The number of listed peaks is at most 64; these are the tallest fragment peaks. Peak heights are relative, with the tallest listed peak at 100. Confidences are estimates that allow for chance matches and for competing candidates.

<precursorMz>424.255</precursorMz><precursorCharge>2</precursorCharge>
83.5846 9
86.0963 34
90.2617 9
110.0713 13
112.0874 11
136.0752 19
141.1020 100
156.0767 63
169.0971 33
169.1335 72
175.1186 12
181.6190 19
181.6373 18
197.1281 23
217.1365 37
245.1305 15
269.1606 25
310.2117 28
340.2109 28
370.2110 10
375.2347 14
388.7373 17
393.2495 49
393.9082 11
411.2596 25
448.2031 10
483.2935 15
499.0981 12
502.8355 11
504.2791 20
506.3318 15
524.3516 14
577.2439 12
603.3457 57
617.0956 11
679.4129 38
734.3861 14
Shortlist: {"APPVLTIH": "99%"}
PTMs: none; Elemental formula: C40H66N10O10; Monoisotopic mass: 846.4963 Da; Backbone bonds with an ion: 6 of 7; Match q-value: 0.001; Cleavage: one end was not made by the enzyme
Marked peaks:
83.5846 9 unassigned
86.0963 34 imm. L/I
90.2617 9 unassigned
110.0713 13 imm. H
112.0874 11 unassigned
136.0752 19 unassigned
141.1020 100 a2
156.0767 63 y1
169.0971 33 b2
169.1335 72 int PV-CO
175.1186 12 unassigned
181.6190 19 unassigned
181.6373 18 unassigned
197.1281 23 int PV
217.1365 37 unassigned
245.1305 15 unassigned
269.1606 25 y2
310.2117 28 int PVL
340.2109 28 y6^2
370.2110 10 y3
375.2347 14 unassigned
388.7373 17 y7^2
393.2495 49 unassigned
393.9082 11 unassigned
411.2596 25 int PVLT
448.2031 10 unassigned
483.2935 15 y4
499.0981 12 unassigned
502.8355 11 unassigned
504.2791 20 unassigned
506.3318 15 unassigned
524.3516 14 unassigned
577.2439 12 unassigned
603.3457 57 unassigned
617.0956 11 unassigned
679.4129 38 y6
734.3861 14 unassigned

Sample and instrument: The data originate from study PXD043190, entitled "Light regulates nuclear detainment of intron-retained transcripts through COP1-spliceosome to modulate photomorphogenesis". Sampled organism(s): Arabidopsis thaliana. The study asks how light and the E3 ligase COP1 control intron retention and nuclear detainment of intron-retained transcripts through the spliceosome during Arabidopsis seedling photomorphogenesis. For this proteomics part, tagged dominant cop1-6 suppressor proteins (DCS1–DCS6) were immunoprecipitated from overexpression lines, and co-purified proteins were identified to define the DCS interactomes and their links to the spliceosome. Conditions of this sample: genotype: DCS2 overexpression (YFP tag); treatment: immunoprecipitation bait DCS2 (YFP tag). Proteolysis: trypsin. Fragmentation: HCD; instrument: Orbitrap Fusion.